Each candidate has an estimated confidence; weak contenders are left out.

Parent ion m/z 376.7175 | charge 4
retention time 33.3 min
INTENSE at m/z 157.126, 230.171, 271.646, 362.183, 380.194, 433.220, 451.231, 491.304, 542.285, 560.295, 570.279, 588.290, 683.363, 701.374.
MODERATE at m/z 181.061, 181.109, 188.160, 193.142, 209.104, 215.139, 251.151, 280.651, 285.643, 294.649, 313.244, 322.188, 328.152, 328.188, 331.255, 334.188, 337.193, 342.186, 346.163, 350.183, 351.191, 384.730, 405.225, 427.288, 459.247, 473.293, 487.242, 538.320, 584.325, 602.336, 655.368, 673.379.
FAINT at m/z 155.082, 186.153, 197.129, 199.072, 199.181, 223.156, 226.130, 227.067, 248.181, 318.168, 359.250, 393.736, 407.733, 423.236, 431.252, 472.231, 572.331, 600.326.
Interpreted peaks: 491.30: y2, 380.19: b3, 451.23: b4, 588.29: b5, 294.65: b5(2+), 701.37: b6, 351.19: b6(2+), 407.73: b7(2+), 359.25: y1-NH3, 473.29: y2-H2O, 602.34: y3-NH3, 673.38: y4-NH3, 337.19: y4-NH3(2+), 393.74: y5-NH3(2+), 362.18: b3-H2O, 433.22: b4-H2O, 570.28: b5-H2O, 285.64: b5-H2O(2+), 683.36: b6-H2O, 342.19: b6-H2O(2+), 215.14: a2, 423.24: a4, 560.30: a5, 181.11: int. HA-CO, 209.10: int. HA, 223.16: int. LH-CO, 251.15: int. LH, 322.19: int. LHA, 346.16: int. HAH, 459.25: int. LHAH, 230.17: intact tag
Possible peptides:
  ELHAHLLAQDK(tmt): near certain
Monoisotopic mass: 1502.8408 Da; Error: +0.1 ppm; Protein: Carnitine O-palmitoyltransferase 2, mitochondrial (Cpt2, P52825); Organism: Mus musculus

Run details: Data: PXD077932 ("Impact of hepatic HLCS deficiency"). The biological source of the sample is Mus musculus. Experimental condition: run type: fraction series; material: liver; genotype: Hlcs floxed; time: 24 h fasted; tmt mix: eGFP-injected control and iCre-injected Hlcs liver knockout; fraction: 18. Digestion was done with trypsin. Mass spectrometer Orbitrap Fusion Lumos, fragmentation HCD.